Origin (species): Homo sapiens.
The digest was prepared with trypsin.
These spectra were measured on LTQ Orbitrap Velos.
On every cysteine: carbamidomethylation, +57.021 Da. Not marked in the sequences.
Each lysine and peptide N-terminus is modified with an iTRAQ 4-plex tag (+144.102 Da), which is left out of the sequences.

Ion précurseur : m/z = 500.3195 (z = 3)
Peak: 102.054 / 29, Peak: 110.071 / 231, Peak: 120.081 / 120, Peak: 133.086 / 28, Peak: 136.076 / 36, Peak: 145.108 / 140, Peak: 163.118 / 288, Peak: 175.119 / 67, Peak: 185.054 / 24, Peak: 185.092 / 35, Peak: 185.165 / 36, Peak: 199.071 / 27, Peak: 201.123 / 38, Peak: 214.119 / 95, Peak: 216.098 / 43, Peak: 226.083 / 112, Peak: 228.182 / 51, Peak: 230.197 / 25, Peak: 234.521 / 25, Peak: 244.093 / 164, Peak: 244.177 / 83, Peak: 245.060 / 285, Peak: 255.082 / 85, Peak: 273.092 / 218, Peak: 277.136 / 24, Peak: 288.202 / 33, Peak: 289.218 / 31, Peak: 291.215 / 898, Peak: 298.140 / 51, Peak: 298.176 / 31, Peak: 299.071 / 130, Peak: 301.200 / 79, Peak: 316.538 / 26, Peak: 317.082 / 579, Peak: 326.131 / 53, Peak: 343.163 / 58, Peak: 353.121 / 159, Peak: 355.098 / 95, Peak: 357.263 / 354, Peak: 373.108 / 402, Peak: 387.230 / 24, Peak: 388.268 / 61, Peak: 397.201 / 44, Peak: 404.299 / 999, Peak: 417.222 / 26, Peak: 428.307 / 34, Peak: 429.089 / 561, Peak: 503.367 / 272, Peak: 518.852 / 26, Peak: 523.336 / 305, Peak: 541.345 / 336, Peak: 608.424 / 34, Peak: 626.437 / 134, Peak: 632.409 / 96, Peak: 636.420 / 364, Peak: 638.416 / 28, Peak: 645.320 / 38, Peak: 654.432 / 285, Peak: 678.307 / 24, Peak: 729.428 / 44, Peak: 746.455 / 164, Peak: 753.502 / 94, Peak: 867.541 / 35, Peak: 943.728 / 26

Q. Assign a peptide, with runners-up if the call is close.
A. VLPSIVNEVLK 99%

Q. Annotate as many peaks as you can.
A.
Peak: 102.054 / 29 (Imm-E), Peak: 110.071 / 231 (?), Peak: 120.081 / 120 (?), Peak: 133.086 / 28 (?), Peak: 136.076 / 36 (?), Peak: 145.108 / 140 (cleaved tag), Peak: 163.118 / 288 (?), Peak: 175.119 / 67 (?), Peak: 185.054 / 24 (?), Peak: 185.092 / 35 (int PS), Peak: 185.165 / 36 (?), Peak: 199.071 / 27 (?), Peak: 201.123 / 38 (int SI), Peak: 214.119 / 95 (int VN), Peak: 216.098 / 43 (int NE-CO), Peak: 226.083 / 112 (int NE-H2O), Peak: 228.182 / 51 (?), Peak: 230.197 / 25 (?), Peak: 234.521 / 25 (?), Peak: 244.093 / 164 (int NE), Peak: 244.177 / 83 (b1), Peak: 245.060 / 285 (?), Peak: 255.082 / 85 (?), Peak: 273.092 / 218 (?), Peak: 277.136 / 24 (?), Peak: 288.202 / 33 (?), Peak: 289.218 / 31 (?), Peak: 291.215 / 898 (y1), Peak: 298.140 / 51 (?), Peak: 298.176 / 31 (int LPS), Peak: 299.071 / 130 (?), Peak: 301.200 / 79 (?), Peak: 316.538 / 26 (?), Peak: 317.082 / 579 (?), Peak: 326.131 / 53 (?), Peak: 343.163 / 58 (int VNE), Peak: 353.121 / 159 (?), Peak: 355.098 / 95 (?), Peak: 357.263 / 354 (b2), Peak: 373.108 / 402 (?), Peak: 387.230 / 24 (?), Peak: 388.268 / 61 (?), Peak: 397.201 / 44 (?), Peak: 404.299 / 999 (y2), Peak: 417.222 / 26 (?), Peak: 428.307 / 34 (?), Peak: 429.089 / 561 (?), Peak: 503.367 / 272 (y3), Peak: 518.852 / 26 (?), Peak: 523.336 / 305 (b4-H2O), Peak: 541.345 / 336 (b4), Peak: 608.424 / 34 (?), Peak: 626.437 / 134 (a5), Peak: 632.409 / 96 (y4), Peak: 636.420 / 364 (b5-H2O), Peak: 638.416 / 28 (?), Peak: 645.320 / 38 (?), Peak: 654.432 / 285 (b5), Peak: 678.307 / 24 (?), Peak: 729.428 / 44 (y5-NH3), Peak: 746.455 / 164 (y5), Peak: 753.502 / 94 (b6), Peak: 867.541 / 35 (b7), Peak: 943.728 / 26 (?)

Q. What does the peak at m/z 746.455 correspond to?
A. You are looking at y5 at m/z 746.455, which corresponds to the last 5 residues (NEVLK), charge 1+.

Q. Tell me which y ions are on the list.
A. y1, y2, y3, y4 and y5.

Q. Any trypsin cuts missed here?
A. Zero missed sites.